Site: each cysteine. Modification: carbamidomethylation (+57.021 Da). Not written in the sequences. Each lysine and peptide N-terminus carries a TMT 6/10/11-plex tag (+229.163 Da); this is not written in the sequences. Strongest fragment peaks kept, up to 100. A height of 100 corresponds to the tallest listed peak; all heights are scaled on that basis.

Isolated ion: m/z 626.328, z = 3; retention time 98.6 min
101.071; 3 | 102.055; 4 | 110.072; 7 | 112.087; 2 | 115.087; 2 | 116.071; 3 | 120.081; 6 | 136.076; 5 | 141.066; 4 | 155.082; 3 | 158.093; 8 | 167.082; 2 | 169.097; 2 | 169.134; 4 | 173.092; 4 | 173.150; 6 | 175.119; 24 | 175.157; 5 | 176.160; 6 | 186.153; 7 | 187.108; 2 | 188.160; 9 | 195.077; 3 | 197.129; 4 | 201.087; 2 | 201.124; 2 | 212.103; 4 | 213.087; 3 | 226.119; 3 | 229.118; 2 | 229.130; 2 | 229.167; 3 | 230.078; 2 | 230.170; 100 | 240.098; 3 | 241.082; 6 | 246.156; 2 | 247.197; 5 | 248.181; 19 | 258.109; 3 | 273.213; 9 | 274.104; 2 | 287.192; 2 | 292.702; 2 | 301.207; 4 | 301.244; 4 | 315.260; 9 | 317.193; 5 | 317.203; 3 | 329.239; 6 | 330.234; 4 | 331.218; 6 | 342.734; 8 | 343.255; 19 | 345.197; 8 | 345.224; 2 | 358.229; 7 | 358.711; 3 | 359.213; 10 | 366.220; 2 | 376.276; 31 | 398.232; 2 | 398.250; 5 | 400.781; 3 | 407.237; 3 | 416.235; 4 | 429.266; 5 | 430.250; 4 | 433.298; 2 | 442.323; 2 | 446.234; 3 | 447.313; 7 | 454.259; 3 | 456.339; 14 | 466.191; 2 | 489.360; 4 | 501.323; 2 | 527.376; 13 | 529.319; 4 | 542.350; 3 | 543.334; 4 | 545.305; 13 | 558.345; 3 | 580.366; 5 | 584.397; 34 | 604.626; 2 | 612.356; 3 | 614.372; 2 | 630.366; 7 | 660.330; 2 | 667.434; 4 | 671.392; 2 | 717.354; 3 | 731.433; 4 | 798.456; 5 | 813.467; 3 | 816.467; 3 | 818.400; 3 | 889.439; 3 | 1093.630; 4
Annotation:
mz,ion
175.119,y(1) +R
246.156,y(2) +A
317.193,y(3) +A
446.234,y(4) +E
545.305,y(5) +V
660.330,y(6) +D
717.354,y(7) +G
818.400,y(8) +T
889.439,y(9) +A
343.255,b(1) +I
456.339,b(2) +L
527.376,b(3) +A
584.397,b(4) +G
731.433,b(5) +M(ox)
158.093,y(1)-NH3
229.130,y(2)-NH3
667.434,b(5)-CH4SO
315.260,a(1)
274.104,internal-TGD
101.071,immonium Q
102.055,immonium E
112.087,immonium R-NH3
230.170,cleaved tag
Possible identities:
1) ILAGM(ox)QEATGDVEAAR - 99%
PTMs: oxidation on M5
Formula: C75[13C]4H134N21[15N]O28S
Theoretical neutral mass: 1875.9563 Da
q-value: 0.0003
Precursor neutral mass: 1875.962 Da

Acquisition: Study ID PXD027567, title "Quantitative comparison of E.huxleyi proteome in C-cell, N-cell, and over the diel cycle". The material is from Emiliania huxleyi. Enzyme used for proteolysis: trypsin. Spectra were recorded on Q Exactive HF using HCD fragmentation.